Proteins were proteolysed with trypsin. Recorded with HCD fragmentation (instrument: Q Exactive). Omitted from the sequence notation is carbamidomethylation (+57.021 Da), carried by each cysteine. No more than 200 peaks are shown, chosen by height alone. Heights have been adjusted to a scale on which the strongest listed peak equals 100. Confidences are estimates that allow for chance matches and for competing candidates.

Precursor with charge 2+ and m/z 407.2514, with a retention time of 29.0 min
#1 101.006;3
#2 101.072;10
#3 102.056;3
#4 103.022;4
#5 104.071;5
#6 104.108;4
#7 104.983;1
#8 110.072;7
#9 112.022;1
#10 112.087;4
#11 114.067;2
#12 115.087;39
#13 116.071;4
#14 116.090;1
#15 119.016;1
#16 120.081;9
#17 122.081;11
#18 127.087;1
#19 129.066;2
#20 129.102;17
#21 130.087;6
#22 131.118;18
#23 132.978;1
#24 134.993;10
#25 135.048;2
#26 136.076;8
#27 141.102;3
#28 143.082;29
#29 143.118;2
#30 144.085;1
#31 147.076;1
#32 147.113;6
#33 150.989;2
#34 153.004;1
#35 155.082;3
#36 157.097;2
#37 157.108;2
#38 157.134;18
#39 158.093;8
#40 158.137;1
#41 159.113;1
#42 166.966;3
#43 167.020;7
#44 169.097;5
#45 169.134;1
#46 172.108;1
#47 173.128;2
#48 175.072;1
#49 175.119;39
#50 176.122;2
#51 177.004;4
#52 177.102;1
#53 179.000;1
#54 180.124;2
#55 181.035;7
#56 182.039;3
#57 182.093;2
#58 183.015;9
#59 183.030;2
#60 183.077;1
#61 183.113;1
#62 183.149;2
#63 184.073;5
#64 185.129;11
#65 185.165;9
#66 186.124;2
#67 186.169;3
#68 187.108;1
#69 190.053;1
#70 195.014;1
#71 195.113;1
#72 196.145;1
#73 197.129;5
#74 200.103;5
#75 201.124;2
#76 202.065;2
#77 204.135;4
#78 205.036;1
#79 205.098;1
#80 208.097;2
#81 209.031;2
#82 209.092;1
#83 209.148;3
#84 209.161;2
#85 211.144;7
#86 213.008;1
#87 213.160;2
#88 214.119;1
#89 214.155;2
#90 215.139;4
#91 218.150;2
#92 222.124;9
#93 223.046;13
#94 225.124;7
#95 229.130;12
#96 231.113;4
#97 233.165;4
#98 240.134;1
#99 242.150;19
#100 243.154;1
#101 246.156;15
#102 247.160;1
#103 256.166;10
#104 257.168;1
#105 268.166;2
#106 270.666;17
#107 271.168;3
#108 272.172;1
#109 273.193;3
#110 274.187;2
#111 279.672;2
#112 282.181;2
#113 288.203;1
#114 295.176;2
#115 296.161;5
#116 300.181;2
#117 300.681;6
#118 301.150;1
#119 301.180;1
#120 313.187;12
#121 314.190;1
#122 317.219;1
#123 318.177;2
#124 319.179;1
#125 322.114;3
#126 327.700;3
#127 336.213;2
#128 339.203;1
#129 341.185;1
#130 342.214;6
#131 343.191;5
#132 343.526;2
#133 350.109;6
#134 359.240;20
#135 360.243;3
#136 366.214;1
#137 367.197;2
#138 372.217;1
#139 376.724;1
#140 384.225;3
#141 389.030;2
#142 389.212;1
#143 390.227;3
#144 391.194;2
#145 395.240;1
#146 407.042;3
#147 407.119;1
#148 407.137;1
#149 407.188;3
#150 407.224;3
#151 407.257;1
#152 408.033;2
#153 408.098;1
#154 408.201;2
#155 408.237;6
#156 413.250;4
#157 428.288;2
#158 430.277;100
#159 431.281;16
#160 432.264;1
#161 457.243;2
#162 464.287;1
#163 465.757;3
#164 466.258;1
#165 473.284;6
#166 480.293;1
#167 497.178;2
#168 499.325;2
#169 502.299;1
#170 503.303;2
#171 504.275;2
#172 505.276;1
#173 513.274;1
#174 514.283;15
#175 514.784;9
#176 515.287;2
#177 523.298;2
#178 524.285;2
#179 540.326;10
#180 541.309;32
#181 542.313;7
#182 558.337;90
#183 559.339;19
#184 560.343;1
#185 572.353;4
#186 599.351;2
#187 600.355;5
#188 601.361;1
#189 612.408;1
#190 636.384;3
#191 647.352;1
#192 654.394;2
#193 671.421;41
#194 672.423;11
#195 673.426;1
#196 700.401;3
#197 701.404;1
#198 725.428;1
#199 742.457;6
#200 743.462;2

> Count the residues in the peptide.
8 residues.

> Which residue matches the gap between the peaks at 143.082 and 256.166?
The peaks are 113.084 apart, matching leucine or isoleucine (L/I) with residue mass 113.084.

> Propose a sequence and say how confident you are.
AALQALAR
Estimated confidence: confident

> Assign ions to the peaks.
  101.072 Q immonium
  112.087 R-NH3 immonium
  115.087 a2
  116.090 a2 isotope
  143.082 b2
  144.085 b2 isotope
  157.108 y1-H2O
  157.134 AL-CO internal
  158.093 y1-NH3
  158.137 AL-CO internal isotope
  172.108 QA-CO internal
  175.119 y1
  176.122 y1 isotope
  185.129 AL internal
  200.103 QA internal
  214.155 LQ-CO internal
  229.130 y2-NH3
  242.150 LQ internal
  243.154 LQ internal isotope
  246.156 y2
  247.160 y2 isotope
  256.166 b3
  257.168 b3 isotope
  279.672 y5++
  313.187 ALQ internal
  314.190 ALQ internal isotope
  327.700 y6-NH3++
  336.213 y6++
  342.214 y3-NH3
  359.240 y3
  360.243 y3 isotope
  366.214 b4-H2O
  367.197 b4-NH3
  384.225 b4
  413.250 y4-NH3
  430.277 y4
  431.281 y4 isotope
  541.309 y5-NH3
  542.313 y5-NH3 isotope
  558.337 y5
  559.339 y5 isotope
  560.343 y5 2nd isotope
  654.394 y6-NH3
  671.421 y6
  672.423 y6 isotope
  673.426 y6 2nd isotope
  725.428 y7-NH3
  742.457 y7
  743.462 y7 isotope

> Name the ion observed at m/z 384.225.
The ion at m/z 384.225 is b4, corresponding to the first 4 residues (AALQ), charge 1+.